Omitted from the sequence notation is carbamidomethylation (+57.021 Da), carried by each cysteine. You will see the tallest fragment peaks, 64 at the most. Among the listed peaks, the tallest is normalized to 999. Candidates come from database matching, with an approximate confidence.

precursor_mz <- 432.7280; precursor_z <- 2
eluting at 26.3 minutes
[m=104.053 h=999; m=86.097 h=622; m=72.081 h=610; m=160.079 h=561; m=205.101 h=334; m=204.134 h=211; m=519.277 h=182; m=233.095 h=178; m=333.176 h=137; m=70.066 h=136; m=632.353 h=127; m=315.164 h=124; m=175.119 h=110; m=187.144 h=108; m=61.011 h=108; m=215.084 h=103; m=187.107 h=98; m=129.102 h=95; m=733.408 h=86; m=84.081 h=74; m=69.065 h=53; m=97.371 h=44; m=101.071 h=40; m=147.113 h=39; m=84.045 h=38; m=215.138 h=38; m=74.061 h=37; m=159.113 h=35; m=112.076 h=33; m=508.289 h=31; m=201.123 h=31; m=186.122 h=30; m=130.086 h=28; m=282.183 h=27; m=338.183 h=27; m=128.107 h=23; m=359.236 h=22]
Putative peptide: MTISVEGK - 0.99
Modifications: none
Molecular formula: C36H65N9O13S
Monoisotopic mass: 863.4423 Da
Precursor mass error: -0.9 ppm
Matched intensity: 75%
Source protein: Protein YdgA (ydgA, P77804)
Position in protein: 242-249
Organism: Escherichia coli
Observed mass: 863.441 Da
Order not shown by the fragments: S4-V5
Annotation: imm(M) = 104.053 | imm(L/I) = 86.097 | imm(V) = 72.081 | a2 = 205.101 | y2 = 204.134 | y5 = 519.277 | b2 = 233.095 | y3 = 333.176 | y3-18 = 315.164 | internal TI-28 = 187.144 | b2-18 = 215.084 | y2-17 = 187.107 | y1-18 = 129.102 | y7 = 733.408 | imm(K-17) = 84.081 | y1 = 147.113 | imm(E-18) = 84.045 | internal TI = 215.138 | imm(T) = 74.061 | internal IS = 201.123 | y2-18 = 186.122 | y1-17 = 130.086

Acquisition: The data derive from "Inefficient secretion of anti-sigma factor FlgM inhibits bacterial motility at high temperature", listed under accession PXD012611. The origin of the sample is Escherichia coli. Sample conditions: run type: fraction series; material: cells; pool: peptides of all growth temperatures (37°C and 42°C); extract: high pH reversed-phase peptide fraction. For digestion, trypsin was used. Source instrument: Q Exactive.